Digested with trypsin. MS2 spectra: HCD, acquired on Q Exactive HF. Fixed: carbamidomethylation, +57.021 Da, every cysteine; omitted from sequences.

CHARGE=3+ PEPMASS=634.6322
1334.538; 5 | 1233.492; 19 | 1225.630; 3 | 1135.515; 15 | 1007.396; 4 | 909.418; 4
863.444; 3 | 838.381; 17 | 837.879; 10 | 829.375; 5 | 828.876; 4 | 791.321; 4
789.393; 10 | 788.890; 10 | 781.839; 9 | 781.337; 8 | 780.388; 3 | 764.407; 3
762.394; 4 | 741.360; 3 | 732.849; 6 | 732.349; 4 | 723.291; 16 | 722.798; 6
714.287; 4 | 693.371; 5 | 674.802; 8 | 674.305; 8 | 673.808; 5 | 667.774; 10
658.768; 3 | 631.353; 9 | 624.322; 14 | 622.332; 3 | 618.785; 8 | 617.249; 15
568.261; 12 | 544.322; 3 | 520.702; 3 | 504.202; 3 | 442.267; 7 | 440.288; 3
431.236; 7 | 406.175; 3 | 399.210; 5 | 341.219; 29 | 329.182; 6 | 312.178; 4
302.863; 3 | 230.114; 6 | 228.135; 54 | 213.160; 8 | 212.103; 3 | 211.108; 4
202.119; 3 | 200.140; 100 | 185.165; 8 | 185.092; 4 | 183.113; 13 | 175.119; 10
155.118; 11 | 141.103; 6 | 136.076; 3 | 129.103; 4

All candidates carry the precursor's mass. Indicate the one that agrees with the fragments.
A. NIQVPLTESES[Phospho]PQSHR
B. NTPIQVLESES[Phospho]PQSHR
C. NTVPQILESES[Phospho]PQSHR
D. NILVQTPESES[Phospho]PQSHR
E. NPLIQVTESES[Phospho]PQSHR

D, sequence NILVQTPESES[Phospho]PQSHR. The b and y ion matches total 9 for A, 8 for B, 7 for C, 16 for D and 8 for E.

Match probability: 98%
Explained peaks: 200.140 a2 | 228.135 b2 | 341.219 b3 | 1233.492 y10 | 838.381 y14++ iso1 | 723.291 y12-NH3++ | 1135.515 y10-H3PO4 | 617.249 y10++ | 624.322 y5 | 568.261 y10-H3PO4++ | 789.393 y14-H3PO4++ iso1 | 175.119 y1 | 667.774 y11++ | 837.879 y14++ | 788.890 y14-H3PO4++ | 781.839 y13++ iso1 | 618.785 y11-H3PO4++ | 781.337 y13++ | 185.165 int(LV-CO) | 213.160 int(LV) | 442.267 int(LVQT) | 230.114 int(QT) | 732.849 y13-H3PO4++ iso1 | 329.182 int(VQT) | 722.798 y12-H2O++ | 399.210 y3 | 829.375 y14-H2O++ iso1 | 1334.538 y11 | 791.321 y6 | 312.178 y2 | 1007.396 y8 | 909.418 y8-H3PO4 | 732.349 y13-H3PO4++ | 828.876 y14-H2O++ | 211.108 b2-NH3 | 212.103 int(QT-H2O) | 440.288 b4 | 504.202 y8++ | 658.768 y11-H2O++ | 202.119 int(QT-CO)